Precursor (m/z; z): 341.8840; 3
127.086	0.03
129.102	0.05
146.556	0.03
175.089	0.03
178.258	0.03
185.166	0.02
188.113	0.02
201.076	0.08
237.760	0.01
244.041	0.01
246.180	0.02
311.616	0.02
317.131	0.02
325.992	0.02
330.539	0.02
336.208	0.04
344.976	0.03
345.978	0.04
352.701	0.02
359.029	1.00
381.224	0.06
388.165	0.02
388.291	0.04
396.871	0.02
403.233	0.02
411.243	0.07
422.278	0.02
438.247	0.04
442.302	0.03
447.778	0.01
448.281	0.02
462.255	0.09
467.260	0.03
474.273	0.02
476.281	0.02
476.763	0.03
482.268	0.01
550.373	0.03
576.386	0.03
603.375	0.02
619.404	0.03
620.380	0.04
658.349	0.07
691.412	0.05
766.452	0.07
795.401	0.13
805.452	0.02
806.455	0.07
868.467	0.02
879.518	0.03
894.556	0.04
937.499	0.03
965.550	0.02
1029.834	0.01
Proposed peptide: KLYKCIKK [0.90]
Calculated mass: 1022.6311 Da | Explained intensity: 15% | Bonds covered: 6 of 7 | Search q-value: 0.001 | Protein match: H/ACA ribonucleoprotein complex subunit 2 (NHP2, Q9NX24) | Protein's organism: Homo sapiens | Precursor neutral mass: 1022.630 Da
Peak identities:
129.102: y1-H2O
336.208: precursor-NH3+++
388.291: y3
422.278: c3
447.778: c7++
448.281: y7++
474.273: y4-NH3
550.373: c4
603.375: z5
619.404: y5
766.452: c6
879.518: z7
894.556: c7

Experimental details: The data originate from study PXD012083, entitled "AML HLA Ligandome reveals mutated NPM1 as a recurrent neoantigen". Source organism: Homo sapiens. The peptides were analyzed without enzymatic digestion. The data were collected using EThcD fragmentation.